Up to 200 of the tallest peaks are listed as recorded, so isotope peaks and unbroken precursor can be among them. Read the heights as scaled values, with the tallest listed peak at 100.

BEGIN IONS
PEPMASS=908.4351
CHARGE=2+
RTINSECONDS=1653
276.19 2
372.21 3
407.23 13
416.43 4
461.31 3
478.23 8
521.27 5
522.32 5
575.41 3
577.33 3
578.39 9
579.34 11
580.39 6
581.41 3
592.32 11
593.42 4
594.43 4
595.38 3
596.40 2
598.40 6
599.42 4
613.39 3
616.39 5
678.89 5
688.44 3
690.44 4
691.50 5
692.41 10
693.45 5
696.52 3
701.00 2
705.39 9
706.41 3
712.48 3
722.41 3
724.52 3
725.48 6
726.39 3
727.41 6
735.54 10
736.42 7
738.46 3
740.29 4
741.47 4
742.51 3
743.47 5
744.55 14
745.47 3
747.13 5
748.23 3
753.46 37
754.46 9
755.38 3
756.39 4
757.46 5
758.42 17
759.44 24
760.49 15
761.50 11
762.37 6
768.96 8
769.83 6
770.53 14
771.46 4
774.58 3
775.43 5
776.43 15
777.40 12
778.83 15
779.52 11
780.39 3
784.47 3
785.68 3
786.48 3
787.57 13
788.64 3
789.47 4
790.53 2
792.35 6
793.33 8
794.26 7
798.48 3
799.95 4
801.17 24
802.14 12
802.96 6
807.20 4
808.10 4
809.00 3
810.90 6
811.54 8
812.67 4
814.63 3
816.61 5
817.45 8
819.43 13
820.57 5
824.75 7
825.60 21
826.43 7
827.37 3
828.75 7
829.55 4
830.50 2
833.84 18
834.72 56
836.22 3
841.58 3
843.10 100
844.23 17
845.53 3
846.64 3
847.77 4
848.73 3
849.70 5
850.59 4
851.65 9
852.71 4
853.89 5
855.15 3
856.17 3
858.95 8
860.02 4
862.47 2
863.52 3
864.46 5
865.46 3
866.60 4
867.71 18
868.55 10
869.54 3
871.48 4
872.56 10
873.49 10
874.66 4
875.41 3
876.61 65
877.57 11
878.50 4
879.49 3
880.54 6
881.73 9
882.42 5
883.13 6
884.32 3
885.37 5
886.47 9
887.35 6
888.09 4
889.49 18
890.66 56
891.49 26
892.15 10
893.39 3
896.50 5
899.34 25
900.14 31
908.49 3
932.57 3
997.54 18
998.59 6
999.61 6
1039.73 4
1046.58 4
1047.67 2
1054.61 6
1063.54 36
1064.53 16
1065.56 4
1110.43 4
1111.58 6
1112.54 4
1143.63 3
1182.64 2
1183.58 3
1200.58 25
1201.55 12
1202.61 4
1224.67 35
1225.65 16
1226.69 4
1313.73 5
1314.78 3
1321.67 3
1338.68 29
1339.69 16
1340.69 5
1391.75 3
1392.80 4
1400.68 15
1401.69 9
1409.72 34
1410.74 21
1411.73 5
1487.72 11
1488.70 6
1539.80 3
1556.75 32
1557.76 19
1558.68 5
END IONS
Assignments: y3 at 407.23, y4 at 478.23, y5 at 592.32, y5 13C at 593.42, b6-H2O at 598.40, b6 at 616.39, y6 at 705.39, y6 13C at 706.41, y14-H2O²⁺ or b7-H2O at 735.54, b7 at 753.46, b7 13C at 754.46, y15²⁺ at 801.17, y8 at 819.43, y8 13C at 820.57, b16²⁺ at 843.10, y16²⁺ at 851.65, parent-H2O²⁺ at 899.34, b9 at 997.54, b9 13C at 998.59, b10 at 1054.61, y10 at 1063.54, y10 13C at 1064.53, b11 at 1111.58, b11 13C at 1112.54, y11-NH3 at 1183.58, y11 at 1200.58, y11 13C at 1201.55, b12 at 1224.67, b12 13C at 1225.65, y12 at 1313.73, y12 13C at 1314.78, b13-NH3 at 1321.67, b13 at 1338.68, b13 13C at 1339.69, b14-H2O at 1391.75, y13 at 1400.68, y13 13C at 1401.69, b14 at 1409.72, b14 13C at 1410.74, y14 at 1487.72, y14 13C at 1488.70, b15 at 1556.75, b15 13C at 1557.76
Ranked matches:
1) NTLSSLHPM(ox)GGLNAM(ox)QL - 0.99
Molecular formula: C75H126N22O26S2
Intensity explained: 38%
Bond coverage: 15 of 16
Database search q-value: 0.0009
Order not shown by the fragments: P8-M9

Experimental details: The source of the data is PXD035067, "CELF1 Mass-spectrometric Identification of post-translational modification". Source organism: Homo sapiens. Conditions of this sample: strain: MCF-10A; material: cells, GFP-CELF1 immunoprecipitate gel band; genotype: overexpression of GFP-tagged wild-type CELF1; extract: chymotrypsin digest. The protease used was chymotrypsin. MS2 spectra: CID, acquired on Orbitrap Fusion Lumos. Fragment m/z values are accurate only to about 0.5.